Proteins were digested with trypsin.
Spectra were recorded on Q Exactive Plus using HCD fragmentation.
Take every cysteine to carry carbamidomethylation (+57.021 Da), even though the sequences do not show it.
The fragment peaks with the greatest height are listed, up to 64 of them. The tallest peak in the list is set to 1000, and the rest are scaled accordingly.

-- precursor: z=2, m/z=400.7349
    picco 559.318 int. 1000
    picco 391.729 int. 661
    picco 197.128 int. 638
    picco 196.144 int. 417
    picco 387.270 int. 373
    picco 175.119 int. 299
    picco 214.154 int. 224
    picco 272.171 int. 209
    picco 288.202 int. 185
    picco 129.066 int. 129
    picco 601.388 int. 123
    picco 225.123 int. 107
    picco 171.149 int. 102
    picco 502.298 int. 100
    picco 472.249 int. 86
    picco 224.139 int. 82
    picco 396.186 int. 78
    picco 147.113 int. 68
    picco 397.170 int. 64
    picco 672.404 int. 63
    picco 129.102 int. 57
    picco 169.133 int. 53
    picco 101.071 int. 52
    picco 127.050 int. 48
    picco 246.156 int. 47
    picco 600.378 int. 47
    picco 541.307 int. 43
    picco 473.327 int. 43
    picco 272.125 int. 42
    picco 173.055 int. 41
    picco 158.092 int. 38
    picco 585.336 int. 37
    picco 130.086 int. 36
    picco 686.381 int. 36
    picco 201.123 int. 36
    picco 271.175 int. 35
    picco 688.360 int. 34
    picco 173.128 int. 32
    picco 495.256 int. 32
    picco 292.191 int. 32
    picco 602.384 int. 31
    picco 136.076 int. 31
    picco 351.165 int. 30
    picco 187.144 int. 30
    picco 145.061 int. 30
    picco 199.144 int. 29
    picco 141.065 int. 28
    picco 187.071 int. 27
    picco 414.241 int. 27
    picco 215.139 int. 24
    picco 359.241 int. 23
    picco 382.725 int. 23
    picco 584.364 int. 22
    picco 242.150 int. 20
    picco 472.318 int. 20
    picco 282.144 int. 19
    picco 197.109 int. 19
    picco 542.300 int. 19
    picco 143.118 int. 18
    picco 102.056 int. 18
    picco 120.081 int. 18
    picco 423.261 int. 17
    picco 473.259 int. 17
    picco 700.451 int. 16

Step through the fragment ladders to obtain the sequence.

The 2+ precursor at m/z 400.7349 corresponds to a neutral mass of 799.455 Da.

We read the y series from the C-terminus, starting from water plus a proton (19.018):
y1 175.119: +156.101 = R
y2 288.202: +113.083 = L/I
y3 387.270: +99.068 = V
y4 502.298: +115.028 = D
y5 559.318: +57.020 = G
y6 672.404: +113.086 = L/I
Delta (MH+ - last y): 128.06 = Q

We match the spectrum to QIGDVLR, calculated mass 799.455 Da. Note that the steps do not separate L from I.

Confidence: probable
Ion assignments: 175.119 is y1, 288.202 is y2, 387.270 is y3, 502.298 is y4, 559.318 is y5, 672.404 is y6, 242.150 is b2, 158.092 is y1-NH3, 541.307 is y5-H2O, 224.139 is b2-H2O, 225.123 is b2-NH3, 282.144 is b3-NH3, 396.186 is b4-H2O, 397.170 is b4-NH3, 495.256 is b5-H2O, 101.071 is a1, 214.154 is a2, 271.175 is a3, 391.729 is prec-H2O²⁺, 145.061 is internal GD-CO, 173.055 is internal GD, 272.125 is internal GDV